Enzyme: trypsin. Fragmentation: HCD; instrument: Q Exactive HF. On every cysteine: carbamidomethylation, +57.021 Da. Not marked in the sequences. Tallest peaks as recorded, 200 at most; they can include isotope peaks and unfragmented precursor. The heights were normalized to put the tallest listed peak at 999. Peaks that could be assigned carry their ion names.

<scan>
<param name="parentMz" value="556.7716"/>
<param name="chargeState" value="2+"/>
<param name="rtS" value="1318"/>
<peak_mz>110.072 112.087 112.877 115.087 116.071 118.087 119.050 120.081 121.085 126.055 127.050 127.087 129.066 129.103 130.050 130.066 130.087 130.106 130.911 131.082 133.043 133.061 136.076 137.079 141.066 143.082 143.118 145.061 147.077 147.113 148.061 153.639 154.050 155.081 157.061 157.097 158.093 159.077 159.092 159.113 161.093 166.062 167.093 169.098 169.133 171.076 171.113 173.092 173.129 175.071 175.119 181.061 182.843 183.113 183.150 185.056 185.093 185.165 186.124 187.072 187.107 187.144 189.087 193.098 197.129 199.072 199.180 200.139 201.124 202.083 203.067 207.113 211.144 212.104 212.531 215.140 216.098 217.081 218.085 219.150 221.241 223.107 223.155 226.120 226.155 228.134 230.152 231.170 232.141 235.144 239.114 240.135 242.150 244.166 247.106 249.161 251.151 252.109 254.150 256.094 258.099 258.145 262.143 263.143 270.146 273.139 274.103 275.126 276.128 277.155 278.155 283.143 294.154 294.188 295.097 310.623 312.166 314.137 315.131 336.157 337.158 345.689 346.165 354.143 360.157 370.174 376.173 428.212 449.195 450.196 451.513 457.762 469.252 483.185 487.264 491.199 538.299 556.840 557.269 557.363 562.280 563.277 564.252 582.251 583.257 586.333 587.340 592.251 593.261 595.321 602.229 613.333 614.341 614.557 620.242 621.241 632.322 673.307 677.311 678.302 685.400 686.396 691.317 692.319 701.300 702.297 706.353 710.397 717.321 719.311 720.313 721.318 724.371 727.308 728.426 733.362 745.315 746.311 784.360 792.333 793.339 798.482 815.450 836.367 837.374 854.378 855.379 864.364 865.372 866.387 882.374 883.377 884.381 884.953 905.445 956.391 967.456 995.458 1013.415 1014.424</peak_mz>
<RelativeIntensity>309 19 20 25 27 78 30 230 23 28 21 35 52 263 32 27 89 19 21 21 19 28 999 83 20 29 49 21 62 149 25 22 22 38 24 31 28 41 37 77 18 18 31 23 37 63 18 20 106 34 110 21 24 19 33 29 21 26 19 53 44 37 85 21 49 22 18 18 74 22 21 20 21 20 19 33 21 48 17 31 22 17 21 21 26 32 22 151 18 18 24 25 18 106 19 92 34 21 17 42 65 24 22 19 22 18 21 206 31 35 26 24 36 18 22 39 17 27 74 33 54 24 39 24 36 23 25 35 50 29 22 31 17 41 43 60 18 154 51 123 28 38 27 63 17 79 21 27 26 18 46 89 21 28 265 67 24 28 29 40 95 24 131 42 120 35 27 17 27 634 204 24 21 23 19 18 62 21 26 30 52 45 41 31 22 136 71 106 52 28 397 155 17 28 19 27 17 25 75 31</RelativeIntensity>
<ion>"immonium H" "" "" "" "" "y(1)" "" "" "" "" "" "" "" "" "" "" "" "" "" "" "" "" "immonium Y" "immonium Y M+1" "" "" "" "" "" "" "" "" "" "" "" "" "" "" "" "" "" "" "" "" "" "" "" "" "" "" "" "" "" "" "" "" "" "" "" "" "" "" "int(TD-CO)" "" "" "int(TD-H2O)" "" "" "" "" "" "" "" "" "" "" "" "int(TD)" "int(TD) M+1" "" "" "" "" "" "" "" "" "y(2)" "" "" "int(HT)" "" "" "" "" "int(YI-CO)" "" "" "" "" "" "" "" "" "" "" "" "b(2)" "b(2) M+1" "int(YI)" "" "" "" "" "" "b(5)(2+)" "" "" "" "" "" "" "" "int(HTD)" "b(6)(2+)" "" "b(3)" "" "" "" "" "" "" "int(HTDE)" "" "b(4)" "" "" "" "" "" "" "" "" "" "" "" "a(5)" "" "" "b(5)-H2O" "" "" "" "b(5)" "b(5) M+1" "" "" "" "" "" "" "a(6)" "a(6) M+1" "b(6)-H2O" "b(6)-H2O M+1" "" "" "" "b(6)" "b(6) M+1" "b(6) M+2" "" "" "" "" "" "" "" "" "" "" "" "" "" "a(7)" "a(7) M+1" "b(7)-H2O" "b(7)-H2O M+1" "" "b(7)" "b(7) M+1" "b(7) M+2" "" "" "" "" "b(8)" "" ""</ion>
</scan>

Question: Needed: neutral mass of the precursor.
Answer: Subtract 1.00728 from the m/z and multiply the result by 2: 1111.529 Da.

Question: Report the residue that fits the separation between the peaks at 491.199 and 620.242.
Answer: The two peaks differ by 129.043; this matches glutamate (E), residue mass 129.043.

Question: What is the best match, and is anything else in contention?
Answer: HHTDEVYIV (confidence 0.99)

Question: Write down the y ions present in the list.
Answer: y1 and y2.

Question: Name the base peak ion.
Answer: The peak at m/z 136.076 comes from immonium Y, that is, the immonium ion of tyrosine.